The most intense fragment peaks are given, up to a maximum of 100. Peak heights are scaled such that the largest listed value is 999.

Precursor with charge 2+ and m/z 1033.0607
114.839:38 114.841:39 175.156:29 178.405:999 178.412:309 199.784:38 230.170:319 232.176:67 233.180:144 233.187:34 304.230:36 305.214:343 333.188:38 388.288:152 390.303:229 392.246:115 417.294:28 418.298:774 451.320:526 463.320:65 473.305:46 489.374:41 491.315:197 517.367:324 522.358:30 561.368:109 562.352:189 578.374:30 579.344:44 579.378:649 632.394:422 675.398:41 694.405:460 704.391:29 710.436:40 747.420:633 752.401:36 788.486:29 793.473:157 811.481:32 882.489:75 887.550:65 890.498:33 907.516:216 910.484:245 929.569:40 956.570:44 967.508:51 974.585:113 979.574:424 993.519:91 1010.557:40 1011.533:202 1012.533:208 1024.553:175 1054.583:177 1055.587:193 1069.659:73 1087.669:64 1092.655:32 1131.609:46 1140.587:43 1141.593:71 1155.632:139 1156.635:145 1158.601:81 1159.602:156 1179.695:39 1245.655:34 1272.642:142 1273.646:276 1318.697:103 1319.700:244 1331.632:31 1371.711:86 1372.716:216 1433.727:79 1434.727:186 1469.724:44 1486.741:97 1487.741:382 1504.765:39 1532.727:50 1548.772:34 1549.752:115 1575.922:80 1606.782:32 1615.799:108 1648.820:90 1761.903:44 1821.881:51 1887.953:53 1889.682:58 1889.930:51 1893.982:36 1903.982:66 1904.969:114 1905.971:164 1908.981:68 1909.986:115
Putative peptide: [TMTpro]-LVDDYTFNVDQK[TMTpro]
Probability: 0.99
Mass error: +2.1 ppm
Matched intensity: 52%
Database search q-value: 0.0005
From protein: Negative elongation factor B (NELFB, Q8WX92)
Residues: 381-392
Specificity: one end was not made by the enzyme
Residues whose order the peaks leave open: none
Peak identities: 418.298 (b1); 579.378 (y2); 747.420 (b4); 451.320 (y1); 694.405 (y3); 632.394 (b3); 305.214 (intact tag); 517.367 (b2); 910.484 (b5); 390.303 (a1); 907.516 (y5); 1012.533 (b6 iso1); 1011.533 (b6); 1055.587 (y6 iso1); 562.352 (y2-NH3); 1054.583 (y6); 1024.553 (precursor-NH3 2+); 793.473 (y4); 1156.635 (y7 iso1); 1272.642 (b8); 1155.632 (y7); 561.368 (y2-H2O); 1318.697 (y8); 1486.741 (b10); 993.519 (b6-H2O); 1371.711 (b9); 1158.601 (b7); 1433.727 (y9); 882.489 (a5); 1469.724 (b10-NH3); 1140.587 (b7-H2O); 489.374 (a2); 890.498 (y5-NH3)

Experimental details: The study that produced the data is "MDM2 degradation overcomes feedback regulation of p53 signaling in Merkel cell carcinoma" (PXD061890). The specimen is from Homo sapiens. Digestion protease: trypsin. The instrument in this experiment was Orbitrap Fusion Lumos; ions were fragmented by HCD.